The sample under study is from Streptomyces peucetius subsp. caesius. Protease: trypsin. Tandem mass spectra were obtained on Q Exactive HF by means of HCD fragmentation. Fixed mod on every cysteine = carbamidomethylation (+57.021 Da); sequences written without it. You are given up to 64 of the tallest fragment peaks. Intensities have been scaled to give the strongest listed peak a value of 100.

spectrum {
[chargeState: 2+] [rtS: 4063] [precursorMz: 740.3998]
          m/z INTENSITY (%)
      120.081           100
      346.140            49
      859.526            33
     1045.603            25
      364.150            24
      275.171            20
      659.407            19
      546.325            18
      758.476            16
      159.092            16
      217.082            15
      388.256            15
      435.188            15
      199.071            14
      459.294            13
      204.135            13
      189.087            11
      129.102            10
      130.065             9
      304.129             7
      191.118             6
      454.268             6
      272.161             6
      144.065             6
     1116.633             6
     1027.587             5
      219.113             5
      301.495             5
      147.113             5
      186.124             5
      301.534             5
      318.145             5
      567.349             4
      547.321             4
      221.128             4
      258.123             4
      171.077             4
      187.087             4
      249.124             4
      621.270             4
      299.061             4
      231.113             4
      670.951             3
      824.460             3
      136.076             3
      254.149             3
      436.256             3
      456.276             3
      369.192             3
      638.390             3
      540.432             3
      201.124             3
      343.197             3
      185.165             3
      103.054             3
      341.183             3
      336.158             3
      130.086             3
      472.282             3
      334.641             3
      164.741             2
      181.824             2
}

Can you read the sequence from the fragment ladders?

Given a precursor m/z of 740.3998 and a charge of 2+, the neutral mass equals 1478.785 Da.

y ladder, starting at 19.018 for water plus a proton, read from the C-terminus:
y1 147.113: +128.095 = K
y2 204.135: +57.022 = G
y3 275.171: +71.036 = A
y4 388.256: +113.085 = L/I
y5 459.294: +71.038 = A
y6 546.325: +87.031 = S
y7 659.407: +113.082 = L/I
y8 758.476: +99.069 = V
y9 859.526: +101.050 = T
y10 1045.603: +186.077 = W
y11 1116.633: +71.030 = A
Last y ion to whole peptide (MH+): 363.16 = a gap, not read here

b series | from N-terminus | start H+ (1.007):
b2 217.082: +216.075 = possibly D + T, or E + S
b3 364.150: +147.068 = F
b4 435.188: +71.038 = A
b5 621.270: +186.082 = W

Reading, N- to C-terminus: (216.075 Da)FAWTVLSALAGK (unresolved stretches are given as masses). L is written for L/I.

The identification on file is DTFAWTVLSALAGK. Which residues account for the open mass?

The gap of 216.075 is DT, calculated 216.075.
The whole peptide comes to 1478.777 Da, against 1478.785 measured.

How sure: 99%
Ions assigned:
imm. F	120.08
y1-H2O	129.10
y1-NH3	130.09
y1	147.11
imm. W	159.09
y2-H2O	186.12
a2	189.09
internal FA-CO	191.12
b2-H2O	199.07
internal TV	201.12
y2	204.14
b2	217.08
internal FA	219.11
internal TF-CO	221.13
internal TF-H2O	231.11
internal TF	249.12
internal LSA-H2O	254.15
internal AW	258.12
internal LSA	272.16
y3	275.17
a3	336.16
internal SALA	343.20
b3-H2O	346.14
b3	364.15
y4	388.26
b4	435.19
y5	459.29
y6	546.33
b5	621.27
y7	659.41
y8	758.48
y9	859.53
y10-H2O	1027.59
y10	1045.60
y11	1116.63